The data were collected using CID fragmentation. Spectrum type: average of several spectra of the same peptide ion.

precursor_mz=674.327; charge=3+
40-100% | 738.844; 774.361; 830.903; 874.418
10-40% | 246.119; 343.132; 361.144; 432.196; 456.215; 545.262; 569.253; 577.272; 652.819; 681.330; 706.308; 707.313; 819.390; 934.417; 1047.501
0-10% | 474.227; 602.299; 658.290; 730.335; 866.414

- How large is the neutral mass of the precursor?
  Subtract 1.00728 from the m/z and multiply the result by 3: 2019.959 Da.

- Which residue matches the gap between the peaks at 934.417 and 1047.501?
  The two peaks differ by 113.084; this matches leucine or isoleucine (L/I), residue mass 113.084.

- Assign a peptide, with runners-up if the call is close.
  SWSLAN[+0.9840]GTGVIDIHHPC[+57.0215]R (confidence 99%)

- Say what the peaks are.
  774.361 → y14^2
738.844 → y13^2
874.418 → y16^2
830.903 → y15^2
681.330 → y12^2
432.196 → y3
569.253 → y4
246.119 → a2
361.144 → b3
343.132 → b3-H2O
456.215 → b4-H2O
706.308 → y5
819.390 → y6
934.417 → y7
1047.501 → y8
545.262 → b5
652.819 → y11^2
730.335 → y13-NH3^2
474.227 → b4
602.299 → y10^2